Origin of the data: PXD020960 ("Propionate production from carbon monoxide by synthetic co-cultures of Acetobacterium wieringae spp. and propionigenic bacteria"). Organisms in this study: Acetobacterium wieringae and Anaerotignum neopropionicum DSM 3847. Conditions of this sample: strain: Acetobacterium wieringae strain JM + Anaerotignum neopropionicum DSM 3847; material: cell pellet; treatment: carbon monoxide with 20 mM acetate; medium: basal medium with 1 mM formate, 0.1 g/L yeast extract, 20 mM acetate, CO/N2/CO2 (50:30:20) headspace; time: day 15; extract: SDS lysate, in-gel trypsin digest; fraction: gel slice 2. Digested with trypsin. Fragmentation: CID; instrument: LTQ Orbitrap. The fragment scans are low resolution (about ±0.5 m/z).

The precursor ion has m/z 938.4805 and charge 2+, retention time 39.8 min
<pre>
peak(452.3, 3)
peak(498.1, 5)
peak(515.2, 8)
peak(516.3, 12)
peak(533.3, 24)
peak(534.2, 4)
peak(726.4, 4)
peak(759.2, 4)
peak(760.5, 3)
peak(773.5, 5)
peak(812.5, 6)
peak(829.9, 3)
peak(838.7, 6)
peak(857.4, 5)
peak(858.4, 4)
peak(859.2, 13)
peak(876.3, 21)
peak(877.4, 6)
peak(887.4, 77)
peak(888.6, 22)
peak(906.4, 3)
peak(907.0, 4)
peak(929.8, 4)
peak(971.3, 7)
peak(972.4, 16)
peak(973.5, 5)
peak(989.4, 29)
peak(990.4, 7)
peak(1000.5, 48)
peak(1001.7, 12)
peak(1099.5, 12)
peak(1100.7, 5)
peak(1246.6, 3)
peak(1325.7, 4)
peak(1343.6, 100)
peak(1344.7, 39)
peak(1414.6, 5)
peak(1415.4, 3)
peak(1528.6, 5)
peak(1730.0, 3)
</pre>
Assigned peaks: y_8 887.4; y_9 +L 1000.5; y_10 +V 1099.5; y_11 +F 1246.6; y_12 +P 1343.6; y_14 +NA 1528.6; b_5 533.3; b_8 +PFV 876.3; b_9 +L 989.4; y_12-H2O 1325.7; b_5-H2O 515.2; b_7-H2O 759.2; b_8-NH3 859.2; b_9-H2O 971.3; b_9-NH3 972.4; b_5 isotope 534.2; b_8 isotope 877.4; b_9-NH3 isotope 973.5; b_9 isotope 990.4; y_9 isotope 1001.7; y_10 isotope 1100.7; y_12 isotope 1344.7
Top hit: SLM[Oxidation]NAPFVLPTDELNAK (0.99)
Molecular formula: C83H134N20O27S | Precursor error: +0.9 ppm | Bonds covered: 6 of 16 | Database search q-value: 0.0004 | From protein: Phosphoserine aminotransferase (serC, A0A136WHW9) | Location: 295-311 | Taxon: Anaerotignum neopropionicum | Residues whose order the peaks leave open: S1-M3, N4-A5, P10-K17